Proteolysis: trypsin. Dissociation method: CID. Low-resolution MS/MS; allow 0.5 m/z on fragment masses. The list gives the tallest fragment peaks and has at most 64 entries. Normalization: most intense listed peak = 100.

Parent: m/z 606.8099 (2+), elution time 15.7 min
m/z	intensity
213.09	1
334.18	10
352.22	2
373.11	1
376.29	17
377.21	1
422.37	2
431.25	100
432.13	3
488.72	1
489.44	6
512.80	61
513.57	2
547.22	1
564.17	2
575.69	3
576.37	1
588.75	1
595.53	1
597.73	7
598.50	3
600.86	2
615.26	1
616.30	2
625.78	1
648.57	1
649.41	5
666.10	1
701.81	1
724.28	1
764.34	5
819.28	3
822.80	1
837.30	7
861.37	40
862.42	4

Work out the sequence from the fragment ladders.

Neutral precursor mass: 1211.605 Da, from m/z 606.8099 at charge 2+.

Starting from water plus a proton (19.018), the y series reads from the C-terminus:
y1 376.29: +357.27 = K(+229.16)
y2 489.44: +113.15 = L/I
y3 649.41: +159.97 = C(+57.02)
y4 764.34: +114.93 = D
y5 861.37: +97.03 = P
How far from the last y ion to MH+? 351.24 = an open gap

b fragments, read from the N-terminus, starting with one proton (1.007):
b? 564.17: +563.16 = an open gap
b? 837.30: +273.13 = a gap that may be C(+57.02) + L/I, or S + W (this step gives no order)
MH+ minus water minus the last b ion: 357.30 = K(+229.16)

What the steps support is {351.24}PDC[Carbamidomethyl]LK[TMT6plex]; they leave the rest open. Leu and Ile weigh the same, so both are written L.

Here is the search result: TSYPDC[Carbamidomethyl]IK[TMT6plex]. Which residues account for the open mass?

- TSY: calculated 351.143, observed 351.24
The whole peptide comes to 1211.606 Da, against 1211.605 measured.

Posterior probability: 99%
Peak identities: y5++ or b4-H2O (431.25), y6++ (512.80), y5 (861.37), y1 (376.29), b3-H2O (334.18), parent-H2O++ (597.73), b7 (837.30), y2 (489.44), y3 (649.41), y4 (764.34), y5 iso1 (862.42), b7-H2O (819.28), b5 (564.17), y5-H2O++ (422.37), y1 iso1 (377.21)